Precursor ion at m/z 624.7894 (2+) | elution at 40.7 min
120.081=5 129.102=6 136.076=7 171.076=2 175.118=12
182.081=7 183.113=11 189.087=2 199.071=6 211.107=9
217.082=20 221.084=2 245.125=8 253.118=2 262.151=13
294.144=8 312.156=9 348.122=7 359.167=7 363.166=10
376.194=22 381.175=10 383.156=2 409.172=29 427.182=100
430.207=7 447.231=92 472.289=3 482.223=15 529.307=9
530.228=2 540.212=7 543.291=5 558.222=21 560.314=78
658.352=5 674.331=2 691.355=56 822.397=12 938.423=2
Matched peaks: b4 (427.182); y4 (447.231); y5 (560.314); y6 (691.355); b4-H2O (409.172); y3 (376.194); b5 (558.222); int TD (217.082); y2 (262.151); y1 (175.118); y7 (822.397); a2 (183.113); b3 (312.156); b2 (211.107); b3-H2O (294.144); y2-NH3 (245.125); b5-H2O (540.212); y4-NH3 (430.207); y3-NH3 (359.167); int TDM (348.122); int TD-H2O (199.071); y5-NH3 (543.291); y6-NH3 (674.331); a5 (530.228); int TD-CO (189.087)
Possible identities:
* [Gln->pyro-Glu]-QVTDMMIANSR	99%
Formula: C50H85N15O18S2
Residues whose order the peaks leave open: Q1-V2

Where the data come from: The sample is from Homo sapiens. Precursors were fragmented using HCD.